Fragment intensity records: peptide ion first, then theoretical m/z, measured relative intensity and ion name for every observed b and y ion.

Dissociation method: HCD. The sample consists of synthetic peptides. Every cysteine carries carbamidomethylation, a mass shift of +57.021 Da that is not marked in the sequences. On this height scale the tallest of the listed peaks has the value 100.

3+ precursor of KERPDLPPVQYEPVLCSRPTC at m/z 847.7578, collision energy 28
  179.048	31 y1
  377.149	6 y3
  414.246	3 b3
  418.735	18 b7 2+
  447.202	3 y7 2+
  467.261	14 b8 2+
  516.795	12 b9 2+
  533.250	2 y4
  545.263	36 y9 2+
  580.825	33 b10 2+
  620.282	9 y5
  626.326	13 b5
  662.356	21 b11 2+
  726.878	45 b12 2+
  739.410	18 b6
  775.404	3 b13 2+
  780.313	23 y6
  824.938	7 b14 2+
  836.462	5 b7
  881.480	4 b15 2+
  893.397	29 y7
  901.932	8 y15 2+
  992.465	8 y8
  1032.584	19 b9
  1083.062	3 b18 2+
  1089.518	100 y9
  1160.642	11 b10
  1218.561	17 y10
  1323.706	4 b11
  1381.624	15 y11
  1452.748	13 b12
  1509.682	6 y12

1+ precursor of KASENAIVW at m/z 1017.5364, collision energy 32
  416.214	10 b4
  530.257	14 b5
  601.294	56 b6
  714.378	100 b7
  813.446	68 b8

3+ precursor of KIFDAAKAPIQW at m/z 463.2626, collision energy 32
  205.097	100 y1
  242.186	12 b2
  333.156	5 y2
  387.729	2 b7 2+
  389.255	9 b3
  423.248	29 b8 2+
  442.753	2 y8 2+
  471.774	40 b9 2+
  504.282	24 b4
  528.316	16 b10 2+
  543.293	2 y4
  575.319	16 b5
  592.345	3 b11 2+
  646.356	34 b6
  742.425	2 y6
  774.451	16 b7
  845.488	26 b8
  1055.625	2 b10

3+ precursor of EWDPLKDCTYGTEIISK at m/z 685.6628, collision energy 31
  147.113	19 y1
  234.145	50 y2
  316.129	5 b2
  347.229	27 y3
  460.313	23 y4
  589.356	7 y5
  690.403	17 y6
  707.848	24 y12 2+
  747.425	100 y7
  764.390	15 y13 2+
  812.916	89 y14 2+
  870.430	33 y15 2+
  910.488	47 y8
  1011.536	12 y9
  1171.566	4 y10
  1286.593	13 y11

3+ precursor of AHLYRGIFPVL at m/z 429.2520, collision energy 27
  132.102	28 y1
  209.103	11 b2
  231.170	2 y2
  321.180	1 b5 2+
  322.187	3 b3
  328.223	1 y3
  349.690	2 b6 2+
  406.232	23 b7 2+
  479.767	100 b8 2+
  485.251	1 b4
  528.293	24 b9 2+
  577.827	3 b10 2+
  641.352	1 b5
  698.373	1 b6
  811.457	7 b7
  958.526	16 b8

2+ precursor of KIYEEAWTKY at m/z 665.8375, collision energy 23
  182.081	12 y1
  242.186	22 b2
  310.176	35 y2
  405.250	8 b3
  411.224	21 y3
  511.253	3 b8 2+
  534.292	11 b4
  575.301	23 b9 2+
  597.303	13 y4
  601.790	1 y9 2+
  663.335	16 b5
  668.340	15 y5
  734.372	17 b6
  797.383	12 y6
  920.451	41 b7
  926.425	17 y7
  1021.499	100 b8
  1089.489	98 y8
  1149.594	13 b9
  1202.573	45 y9